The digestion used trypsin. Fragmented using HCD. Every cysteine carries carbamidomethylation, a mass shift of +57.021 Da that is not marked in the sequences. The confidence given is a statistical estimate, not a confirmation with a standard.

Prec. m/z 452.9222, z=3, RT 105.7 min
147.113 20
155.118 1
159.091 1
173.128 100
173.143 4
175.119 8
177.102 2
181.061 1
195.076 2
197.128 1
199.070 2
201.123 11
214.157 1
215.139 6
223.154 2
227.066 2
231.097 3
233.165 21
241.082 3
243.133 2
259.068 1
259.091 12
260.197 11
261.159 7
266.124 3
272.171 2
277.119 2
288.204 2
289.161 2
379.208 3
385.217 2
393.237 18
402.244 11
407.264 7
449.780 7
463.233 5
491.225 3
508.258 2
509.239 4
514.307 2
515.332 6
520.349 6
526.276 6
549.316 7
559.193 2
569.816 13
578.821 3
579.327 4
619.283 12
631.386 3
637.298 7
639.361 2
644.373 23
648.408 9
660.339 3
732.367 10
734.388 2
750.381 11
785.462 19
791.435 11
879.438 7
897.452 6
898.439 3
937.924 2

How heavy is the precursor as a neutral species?
That works out to 1355.745 Da: (m/z − 1.00728) × 3.

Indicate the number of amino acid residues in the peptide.
11 residues in total.

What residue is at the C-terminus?
Residue: lysine (K).

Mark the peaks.
147.11 y1 +K | 260.20 y2 +L | 407.26 y3 +F | 520.35 y4 +L | 648.41 y5 +Q | 785.46 y6 +H | 393.24 y6^2 | 449.78 y7^2 +I | 578.82 y9^2 +EE | 201.12 b2 +SL | 631.39 y5-NH3 | 569.82 y9-H2O^2 | 173.13 a2 | 215.14 int LE-CO | 231.10 int EE-CO | 241.08 int EE-H2O | 243.13 int LE | 259.09 int EE | 266.12 int HQ | 379.21 int IHQ | 509.24 int EEIH | 526.28 int HQLF | 579.33 y9^2 M+1

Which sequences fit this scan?
SLEEIHQLFLK
Probability correct: 0.99
Competing matches: none found
Likely interfering peptide: LFEILNR [z=2] - 175.12 y1 | 261.16 b2 | 289.16 y2 | 402.24 y3 | 515.33 y4 | 644.37 y5 | 791.44 y6